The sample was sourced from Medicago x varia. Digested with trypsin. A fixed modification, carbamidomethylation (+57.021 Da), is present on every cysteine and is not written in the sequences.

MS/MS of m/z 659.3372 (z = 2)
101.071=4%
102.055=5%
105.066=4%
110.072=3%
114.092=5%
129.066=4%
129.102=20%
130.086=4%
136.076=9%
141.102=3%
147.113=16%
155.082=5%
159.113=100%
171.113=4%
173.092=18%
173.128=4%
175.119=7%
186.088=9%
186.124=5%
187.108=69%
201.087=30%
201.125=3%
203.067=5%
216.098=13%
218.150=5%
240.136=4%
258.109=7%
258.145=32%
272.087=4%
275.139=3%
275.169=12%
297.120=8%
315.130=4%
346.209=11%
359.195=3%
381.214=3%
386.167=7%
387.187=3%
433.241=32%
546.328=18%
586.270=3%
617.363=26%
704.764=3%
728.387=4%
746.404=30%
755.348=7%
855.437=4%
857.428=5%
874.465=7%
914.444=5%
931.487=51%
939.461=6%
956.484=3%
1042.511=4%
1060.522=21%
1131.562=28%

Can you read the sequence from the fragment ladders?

The precursor is at m/z 659.3372, its charge is 2+, and its neutral mass is 1316.660 Da.

y series read C-terminus first; origin at water plus a proton (19.018):
y1 147.113: +128.095 = K
y2 218.150: +71.037 = A
y3 275.169: +57.019 = G
y4 346.209: +71.040 = A
y5 433.241: +87.032 = S
y6 546.328: +113.087 = L/I
y7 617.363: +71.035 = A
y8 746.404: +129.041 = E
y9 874.465: +128.061 = Q
y10 931.487: +57.022 = G
y11 1060.522: +129.035 = E
y12 1131.562: +71.040 = A
Last y ion to whole peptide (MH+): 186.11 = a mass that would fit S + V

Here is the b series, read from the N-terminus and starting from a proton (1.007):
b2 187.108: +186.101 = a mass that would fit S + V
b3 258.145: +71.037 = A
b4 387.187: +129.042 = E

The steps fix <gap 186.101>AEGQEALSAGAK, where a mass stands for residues that they leave open. Mass does not tell L from I, so L stands for either.

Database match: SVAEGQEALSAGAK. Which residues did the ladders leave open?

- SV: calculated 186.100, observed 186.101
Calculated mass 1316.657 Da; observed 1316.660 Da.

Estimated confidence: 99%
Fragment matches:
147.113  y1
218.150  y2
275.169  y3
346.209  y4
433.241  y5
546.328  y6
617.363  y7
746.404  y8
874.465  y9
931.487  y10
1060.522  y11
1131.562  y12
187.108  b2
258.145  b3
387.187  b4
129.102  y1-H2O
130.086  y1-NH3
201.125  y2-NH3
1042.511  y11-H2O
240.136  b3-H2O
159.113  a2
359.195  a4
129.066  internal AG
171.113  internal VA
173.092  internal AE-CO
186.088  internal GQ
201.087  internal AE
216.098  internal SAG
258.109  internal QE
297.120  internal EGQ-H2O
315.130  internal EGQ
386.167  internal AEGQ
101.071  immonium Q
102.055  immonium E